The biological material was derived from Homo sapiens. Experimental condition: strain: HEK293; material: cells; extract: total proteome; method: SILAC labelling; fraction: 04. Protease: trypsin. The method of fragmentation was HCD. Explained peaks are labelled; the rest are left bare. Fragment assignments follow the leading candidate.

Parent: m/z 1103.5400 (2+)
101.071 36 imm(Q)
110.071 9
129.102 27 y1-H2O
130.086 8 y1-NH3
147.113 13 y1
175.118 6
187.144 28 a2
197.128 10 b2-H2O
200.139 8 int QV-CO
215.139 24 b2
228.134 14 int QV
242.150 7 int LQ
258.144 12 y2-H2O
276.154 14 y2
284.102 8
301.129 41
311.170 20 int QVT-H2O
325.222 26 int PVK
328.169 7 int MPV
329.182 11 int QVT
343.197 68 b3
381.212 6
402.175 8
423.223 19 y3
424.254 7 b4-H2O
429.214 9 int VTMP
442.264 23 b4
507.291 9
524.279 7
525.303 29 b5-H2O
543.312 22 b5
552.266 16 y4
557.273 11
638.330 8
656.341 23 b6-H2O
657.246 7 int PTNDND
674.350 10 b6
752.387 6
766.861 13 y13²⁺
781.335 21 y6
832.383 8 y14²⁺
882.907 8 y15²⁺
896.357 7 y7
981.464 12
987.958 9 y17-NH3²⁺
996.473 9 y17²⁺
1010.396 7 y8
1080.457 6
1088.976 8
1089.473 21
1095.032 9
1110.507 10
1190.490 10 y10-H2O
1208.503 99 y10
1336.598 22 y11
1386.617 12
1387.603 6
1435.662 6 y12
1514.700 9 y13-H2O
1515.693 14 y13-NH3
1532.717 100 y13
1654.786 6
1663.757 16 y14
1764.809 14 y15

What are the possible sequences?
{"TLQVTMPVKPTNDNDEFEK": 0.99}

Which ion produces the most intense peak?
The peak at m/z 1532.717 is assigned to y13, which represents the last 13 residues (PVKPTNDNDEFEK), charge 1+.

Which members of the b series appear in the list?
b2, b3, b4, b5 and b6.

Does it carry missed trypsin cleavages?
Count: 0.

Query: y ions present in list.
y1, y2, y3, y4, y6, y7, y8, y10, y11, y12, y13, y14, y15 and y17.